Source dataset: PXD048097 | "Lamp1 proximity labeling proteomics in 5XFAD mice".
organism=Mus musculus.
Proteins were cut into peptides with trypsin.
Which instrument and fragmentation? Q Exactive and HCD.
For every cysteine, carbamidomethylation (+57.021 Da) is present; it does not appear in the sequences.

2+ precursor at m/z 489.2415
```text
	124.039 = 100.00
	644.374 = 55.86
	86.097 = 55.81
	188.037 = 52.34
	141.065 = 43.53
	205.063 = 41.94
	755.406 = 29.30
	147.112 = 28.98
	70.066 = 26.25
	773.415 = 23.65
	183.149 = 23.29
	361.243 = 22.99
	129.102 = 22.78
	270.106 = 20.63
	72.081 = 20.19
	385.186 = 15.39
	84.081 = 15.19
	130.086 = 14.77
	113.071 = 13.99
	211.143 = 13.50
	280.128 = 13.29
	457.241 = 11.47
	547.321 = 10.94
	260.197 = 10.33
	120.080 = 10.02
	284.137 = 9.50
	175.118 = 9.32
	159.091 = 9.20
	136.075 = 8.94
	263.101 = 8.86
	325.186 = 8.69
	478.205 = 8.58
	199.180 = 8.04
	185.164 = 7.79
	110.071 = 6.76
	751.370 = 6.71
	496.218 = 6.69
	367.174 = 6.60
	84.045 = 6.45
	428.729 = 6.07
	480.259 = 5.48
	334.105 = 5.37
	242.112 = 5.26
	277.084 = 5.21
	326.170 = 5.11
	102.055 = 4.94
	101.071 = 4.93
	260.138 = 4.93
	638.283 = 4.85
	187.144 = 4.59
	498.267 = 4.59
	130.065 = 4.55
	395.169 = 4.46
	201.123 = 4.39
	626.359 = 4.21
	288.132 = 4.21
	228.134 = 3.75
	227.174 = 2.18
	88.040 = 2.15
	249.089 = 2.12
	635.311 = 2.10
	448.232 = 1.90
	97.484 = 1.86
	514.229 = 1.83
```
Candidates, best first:
- GM(+15.99)EPWTLK [99%]
Mods: oxidation on M2; Theoretical neutral mass: 976.4688 Da; Error: -0.4 ppm; Intensity explained: 54%; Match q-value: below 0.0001; Species: Mus musculus; Precursor neutral mass: 976.468 Da; Residues whose order the peaks leave open: G1-M2
Peak assignments: 644.37 y5; 86.10 immonium L/I; 141.07 b2-CH4SO; 205.06 b2; 755.41 y6-H2O; 147.11 y1; 70.07 immonium P; 773.42 y6; 361.24 y3; 129.10 y1-H2O; 270.11 b3-CH4SO; 385.19 int(PWT); 84.08 immonium K-NH3; 130.09 y1-NH3; 457.24 p-CH4SO++; 547.32 y4; 260.20 y2; 159.09 immonium W; 367.17 int(PWT-H2O); 84.05 immonium E-H2O; 334.11 b3; 102.06 immonium E; 498.27 int(PWTL); 626.36 y5-H2O; 514.23 int(EPWT)